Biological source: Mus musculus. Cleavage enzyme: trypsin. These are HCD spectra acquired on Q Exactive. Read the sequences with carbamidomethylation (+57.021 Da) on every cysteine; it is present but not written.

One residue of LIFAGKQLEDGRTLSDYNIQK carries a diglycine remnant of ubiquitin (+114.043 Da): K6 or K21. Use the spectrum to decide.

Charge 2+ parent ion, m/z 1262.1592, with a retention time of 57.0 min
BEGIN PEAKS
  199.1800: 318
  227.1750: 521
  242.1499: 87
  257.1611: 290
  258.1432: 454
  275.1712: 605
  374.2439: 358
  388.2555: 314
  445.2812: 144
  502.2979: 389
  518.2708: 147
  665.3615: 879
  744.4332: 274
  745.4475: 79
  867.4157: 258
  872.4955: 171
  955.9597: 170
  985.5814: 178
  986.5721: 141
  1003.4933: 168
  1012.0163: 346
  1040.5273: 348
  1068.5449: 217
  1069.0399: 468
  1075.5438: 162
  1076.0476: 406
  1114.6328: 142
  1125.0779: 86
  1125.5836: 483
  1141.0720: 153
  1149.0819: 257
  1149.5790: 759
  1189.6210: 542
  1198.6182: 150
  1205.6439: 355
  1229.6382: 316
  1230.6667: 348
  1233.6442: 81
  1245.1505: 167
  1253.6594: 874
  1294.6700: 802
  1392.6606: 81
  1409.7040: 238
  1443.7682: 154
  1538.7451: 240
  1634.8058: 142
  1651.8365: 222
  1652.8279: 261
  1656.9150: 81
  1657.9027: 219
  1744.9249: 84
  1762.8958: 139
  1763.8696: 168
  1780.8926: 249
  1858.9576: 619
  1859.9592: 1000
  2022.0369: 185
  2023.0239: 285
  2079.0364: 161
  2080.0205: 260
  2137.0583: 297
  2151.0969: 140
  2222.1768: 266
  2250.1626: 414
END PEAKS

Localized to K6: LIFAGK(+114.04)QLEDGRTLSDYNIQK. The fragment evidence, y(5) at 665.3615, y(11) at 1294.6700 and b(16) at 1858.9576, agrees with K6 but not with K21.

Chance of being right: 0.99
What each peak is: y(2) +QK = 275.1712, y(3) +I = 388.2555, y(5) +YN = 665.3615, y(7) +SD = 867.4157, y(11) = 1294.6700, y(12) +D = 1409.7040, y(13) +E = 1538.7451, y(14) +L = 1651.8365, y(17) +GK(+114.04)Q = 2079.0364, y(18)++ +A = 1075.5438, y(19)++ +F = 1149.0819, y(20)++ +I = 1205.6439, b(2) +LI = 227.1750, b(3) +F = 374.2439, b(4) +A = 445.2812, b(5) +G = 502.2979, b(6) +K(+114.04) = 744.4332, b(7) +Q = 872.4955, b(8) +L = 985.5814, b(9) +E = 1114.6328, b(10) +D = 1229.6382, b(14) = 1656.9150, b(16) +SD = 1858.9576, b(17) +Y = 2022.0369, b(18)++ +N = 1068.5449, b(19)++ +I = 1125.0779, y(2)-H2O = 257.1611, y(2)-NH3 = 258.1432, y(12)-NH3 = 1392.6606, y(14)-NH3 = 1634.8058, y(15)-NH3 = 1762.8958, a(2) = 199.1800, p-NH3++ = 1253.6594, internal QL = 242.1499, internal FAGK(+114.04) = 518.2708, b(18)++ M+1 = 1069.0399, y(18)++ M+1 = 1076.0476, y(14) M+1 = 1652.8279, b(16) M+1 = 1859.9592, b(17) M+1 = 2023.0239